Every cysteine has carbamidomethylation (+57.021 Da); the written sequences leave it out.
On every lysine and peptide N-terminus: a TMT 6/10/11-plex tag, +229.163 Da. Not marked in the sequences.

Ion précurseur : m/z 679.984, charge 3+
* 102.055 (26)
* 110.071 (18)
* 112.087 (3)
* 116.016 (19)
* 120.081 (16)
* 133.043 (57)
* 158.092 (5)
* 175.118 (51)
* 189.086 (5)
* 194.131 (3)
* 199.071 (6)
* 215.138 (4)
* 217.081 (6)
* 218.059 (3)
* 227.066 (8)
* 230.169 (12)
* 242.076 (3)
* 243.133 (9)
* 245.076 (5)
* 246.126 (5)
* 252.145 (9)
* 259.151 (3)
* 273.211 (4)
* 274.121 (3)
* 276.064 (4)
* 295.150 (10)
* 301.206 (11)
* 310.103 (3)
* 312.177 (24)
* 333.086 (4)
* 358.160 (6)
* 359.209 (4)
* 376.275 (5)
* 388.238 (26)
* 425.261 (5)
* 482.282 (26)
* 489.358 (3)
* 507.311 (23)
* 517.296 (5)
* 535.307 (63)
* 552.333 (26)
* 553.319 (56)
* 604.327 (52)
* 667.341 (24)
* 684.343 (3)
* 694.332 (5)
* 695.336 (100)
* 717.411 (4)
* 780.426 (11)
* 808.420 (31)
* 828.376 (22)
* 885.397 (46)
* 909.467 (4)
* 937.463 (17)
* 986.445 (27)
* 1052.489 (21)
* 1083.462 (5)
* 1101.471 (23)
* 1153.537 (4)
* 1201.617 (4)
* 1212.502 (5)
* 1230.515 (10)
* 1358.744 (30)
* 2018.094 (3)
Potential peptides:
- ASFCLEDTGCDAGIHR - 0.99
Chemical formula: C81[13C]4H133N24[15N]O29S2
Share of listed intensity explained: 83%
Cleavages seen: 14 of 15
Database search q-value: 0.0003
Protein: Lysyl oxidase homolog (NEMVEDRAFT_v1g115829, A7SEY3)
Position in protein: 28-43
Organism: Nematostella vectensis
Peaks accounted for: imm. E = 102.055; imm. H = 110.071; imm. R-NH3 = 112.087; imm. F = 120.081; imm. C(cam) = 133.043; y1-NH3 = 158.092; y1 = 175.118; internal DT-CO = 189.086; internal DT-H2O = 199.071; internal LE-CO = 215.138; internal DT = 217.081; internal GC = 218.059; internal ED-H2O = 227.066; whole tag = 230.169; internal LE = 243.133; internal ED = 245.076; internal CL-CO = 246.126; a1 = 273.211; internal CL = 274.121; internal CD = 276.064; y2-NH3 = 295.150; b1 = 301.206; y2 = 312.177; internal GCD = 333.086; internal LED = 358.160; b2 = 388.238; y3 = 425.261; y4 = 482.282; a3 = 507.311; b3-H2O = 517.296; b3 = 535.307; y5 = 553.319; a4 = 667.341; b4 = 695.336; a5 = 780.426; b5 = 808.420; y7 = 828.376; y8 = 885.397; a6 = 909.467; b6 = 937.463; y9 = 986.445; b7 = 1052.489; y10-H2O = 1083.462; y10 = 1101.471; b8 = 1153.537; y11-H2O = 1212.502; y11 = 1230.515

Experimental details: The sample is from Nematostella vectensis. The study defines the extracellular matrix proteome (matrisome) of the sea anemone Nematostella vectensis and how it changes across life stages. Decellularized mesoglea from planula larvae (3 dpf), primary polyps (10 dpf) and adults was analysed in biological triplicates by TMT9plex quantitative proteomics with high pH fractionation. Sample conditions: material: decellularized mesoglea (extracellular matrix). Proteins were cut into peptides with trypsin. MS used: Q Exactive.